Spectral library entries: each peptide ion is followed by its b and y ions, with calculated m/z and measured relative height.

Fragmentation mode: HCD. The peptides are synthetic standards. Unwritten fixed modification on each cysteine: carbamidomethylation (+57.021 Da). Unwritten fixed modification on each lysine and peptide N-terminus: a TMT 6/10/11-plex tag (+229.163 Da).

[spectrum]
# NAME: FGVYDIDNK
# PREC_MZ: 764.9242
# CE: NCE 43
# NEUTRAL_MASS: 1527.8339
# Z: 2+
#mass/charge, norm. int., Annotation
376.28, 3701, y1
377.24, 5400, b1
434.26, 9501, b2
490.32, 9999, y2
533.33, 5600, b3
605.35, 2700, y3
696.39, 1400, b4
718.43, 2900, y4
811.42, 7797, b5
833.46, 1200, y5
924.50, 600, b6
996.52, 1100, y6
1039.53, 1999, b7
1095.59, 100, y7
1152.61, 800, y8
1153.57, 500, b8

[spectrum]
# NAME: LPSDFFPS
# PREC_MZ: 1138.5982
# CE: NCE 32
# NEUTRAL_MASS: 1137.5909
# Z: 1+
#mass/charge, norm. int., Annotation
203.10, 700, y2
343.25, 6201, b1
350.17, 300, y3
440.31, 400, b2
527.34, 500, b3
642.37, 9999, b4
789.43, 5497, b5
796.35, 800, y7
936.50, 5698, b6
1033.56, 400, b7

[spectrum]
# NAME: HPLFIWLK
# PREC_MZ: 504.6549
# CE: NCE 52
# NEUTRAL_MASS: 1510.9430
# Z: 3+
#mass/charge, norm. int., Annotation
184.12, 500, b1 2+
232.64, 500, b2 2+
289.19, 200, b3 2+
367.23, 9999, b1
376.28, 3501, y1
464.28, 800, b2
489.36, 2400, y2
577.37, 1300, b3
675.44, 500, y3
724.43, 400, b4

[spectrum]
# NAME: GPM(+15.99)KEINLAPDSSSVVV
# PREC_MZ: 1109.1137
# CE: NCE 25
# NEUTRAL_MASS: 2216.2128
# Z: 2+
#mass/charge, norm. int., Annotation
217.15, 200, y2
287.19, 200, b1
679.40, 1100, b8 2+
714.92, 4399, b9 2+
763.44, 200, b10 2+
789.40, 2900, y8
820.96, 4399, b11 2+
860.44, 800, y9
864.47, 900, b12 2+
907.99, 1500, b13 2+
951.51, 3300, b14 2+
1001.04, 8398, b15 2+
1017.58, 300, b5
1050.57, 9999, b16 2+
1087.56, 200, y11
1130.66, 500, b6
1244.71, 200, b7
1357.79, 800, b8
1428.83, 1899, b9

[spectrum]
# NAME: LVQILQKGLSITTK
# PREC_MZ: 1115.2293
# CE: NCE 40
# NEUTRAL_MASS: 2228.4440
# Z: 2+
#mass/charge, norm. int., Annotation
343.25, 7099, b1
376.28, 3300, y1
442.32, 5297, b2
477.32, 2300, y2
570.38, 9999, b3
578.37, 3200, y3
641.44, 300, b7 2+
653.43, 400, y8 2+
669.95, 700, b8 2+
683.47, 5400, b4
691.46, 900, y4
717.46, 600, y9 2+
726.49, 600, b9 2+
770.01, 1100, b10 2+
774.00, 900, y10 2+
778.49, 2099, y5
796.55, 3300, b5
830.54, 500, y11 2+
877.07, 200, b12 2+
891.57, 800, y6
894.57, 500, y12 2+
924.61, 2300, b6
944.11, 400, y13 2+
948.59, 3601, y7
1281.87, 1500, b7
1305.85, 1700, y8
1338.89, 1100, b8
1433.91, 700, y9
1451.97, 700, b9
1539.00, 600, b10
1546.99, 800, y10
1652.09, 300, b11
1660.08, 400, y11
1788.14, 200, y12
1887.20, 200, y13

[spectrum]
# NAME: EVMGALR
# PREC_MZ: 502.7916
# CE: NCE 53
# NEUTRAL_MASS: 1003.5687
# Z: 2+
#mass/charge, norm. int., Annotation
175.12, 8197, y1
288.20, 600, y2
359.21, 9999, b1
416.26, 600, y4
458.28, 6401, b2
547.30, 400, y5
589.32, 3000, b3
646.34, 3601, b4
717.38, 200, b5

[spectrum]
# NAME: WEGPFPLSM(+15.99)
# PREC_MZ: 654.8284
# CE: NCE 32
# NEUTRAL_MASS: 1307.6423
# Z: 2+
#mass/charge, norm. int., Annotation
166.05, 1899, y1
253.09, 4399, y2
366.17, 200, y3
416.25, 500, b1
463.22, 3300, y4
545.29, 1300, b2
602.31, 1400, b3
699.37, 400, b4
846.43, 9999, b5
943.49, 400, b6
1056.57, 3000, b7
1143.60, 800, b8

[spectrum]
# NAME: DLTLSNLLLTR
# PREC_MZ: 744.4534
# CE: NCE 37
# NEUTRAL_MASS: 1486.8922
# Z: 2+
#mass/charge, norm. int., Annotation
175.12, 6298, y1
276.17, 1400, y2
345.20, 9501, b1
389.25, 1200, y3
458.28, 3300, b2
502.33, 1000, y4
559.33, 4399, b3
615.42, 900, y5
672.41, 3200, b4
729.46, 1500, y6
759.45, 2500, b5
816.49, 3000, y7
873.49, 9999, b6
929.58, 2800, y8
986.57, 7499, b7
1030.63, 4699, y9
1099.66, 4299, b8
1143.71, 6899, y10
1212.74, 1200, b9
1313.79, 1200, b10

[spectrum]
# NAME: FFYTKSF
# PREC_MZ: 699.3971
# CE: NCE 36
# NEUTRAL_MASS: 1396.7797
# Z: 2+
#mass/charge, norm. int., Annotation
166.09, 800, y1
377.24, 9198, b1
524.31, 7099, b2
573.34, 3601, b5 2+
610.38, 4199, y3
616.86, 2199, b6 2+
687.37, 6000, b3
711.42, 6899, y4
788.42, 3999, b4
874.49, 7597, y5
1021.56, 9999, y6

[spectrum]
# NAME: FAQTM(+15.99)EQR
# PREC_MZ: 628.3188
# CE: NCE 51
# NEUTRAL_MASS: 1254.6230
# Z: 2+
#mass/charge, norm. int., Annotation
175.12, 7402, y1
303.18, 6899, y2
377.24, 8398, b1
432.22, 900, y3
448.28, 9999, b2
576.33, 5497, b3
677.38, 1999, b4

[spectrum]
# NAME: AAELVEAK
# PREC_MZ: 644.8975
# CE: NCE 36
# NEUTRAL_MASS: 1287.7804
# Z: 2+
#mass/charge, norm. int., Annotation
301.21, 5400, b1
372.24, 4399, b2
376.28, 6899, y1
447.31, 7099, y2
501.29, 9999, b3
576.36, 5600, y3
614.37, 7900, b4
675.42, 4799, y4
713.44, 6098, b5
788.51, 3401, y5
842.48, 7201, b6
913.52, 3601, b7
917.55, 3200, y6
988.59, 4199, y7